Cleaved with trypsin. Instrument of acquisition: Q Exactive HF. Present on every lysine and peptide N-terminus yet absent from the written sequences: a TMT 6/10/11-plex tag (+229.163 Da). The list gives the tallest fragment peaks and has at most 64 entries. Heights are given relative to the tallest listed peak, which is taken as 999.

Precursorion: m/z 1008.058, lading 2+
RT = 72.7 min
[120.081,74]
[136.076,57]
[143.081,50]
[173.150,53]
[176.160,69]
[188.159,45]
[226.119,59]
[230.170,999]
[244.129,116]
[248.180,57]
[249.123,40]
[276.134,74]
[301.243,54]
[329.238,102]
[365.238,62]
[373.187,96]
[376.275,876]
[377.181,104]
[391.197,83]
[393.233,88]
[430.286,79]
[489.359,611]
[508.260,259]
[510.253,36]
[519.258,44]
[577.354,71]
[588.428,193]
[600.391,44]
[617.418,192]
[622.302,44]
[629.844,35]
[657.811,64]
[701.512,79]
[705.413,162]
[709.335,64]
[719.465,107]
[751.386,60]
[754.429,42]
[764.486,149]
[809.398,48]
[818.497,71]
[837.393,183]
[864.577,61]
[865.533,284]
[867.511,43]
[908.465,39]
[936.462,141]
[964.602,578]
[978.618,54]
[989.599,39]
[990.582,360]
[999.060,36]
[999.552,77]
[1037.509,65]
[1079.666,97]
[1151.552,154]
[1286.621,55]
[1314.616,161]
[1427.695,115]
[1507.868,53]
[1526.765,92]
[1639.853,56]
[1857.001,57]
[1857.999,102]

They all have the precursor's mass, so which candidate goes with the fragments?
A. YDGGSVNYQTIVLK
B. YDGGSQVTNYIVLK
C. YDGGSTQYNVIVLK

B (YDGGSQVTNYIVLK). Matching b and y ions: 14 for A, 20 for B and 14 for C.

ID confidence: 99%
Labelled peaks: y1 = 376.275; y2 = 489.359; y3 = 588.428; y4 = 701.512; y5 = 864.577; y6 = 978.618; y7 = 1079.666; y12 = 1507.868; b1 = 393.233; b2 = 508.260; b4 = 622.302; b5 = 709.335; b6 = 837.393; b7 = 936.462; b8 = 1037.509; b9 = 1151.552; b10 = 1314.616; b11 = 1427.695; b12 = 1526.765; b13 = 1639.853; a1 = 365.238; a6 = 809.398; a7 = 908.465; a10 = 1286.621; precursor-H2O 2+ = 999.060; precursor-NH3 2+ = 999.552; internal NYI = 391.197; Imm-Y = 136.076; cleaved tag = 230.170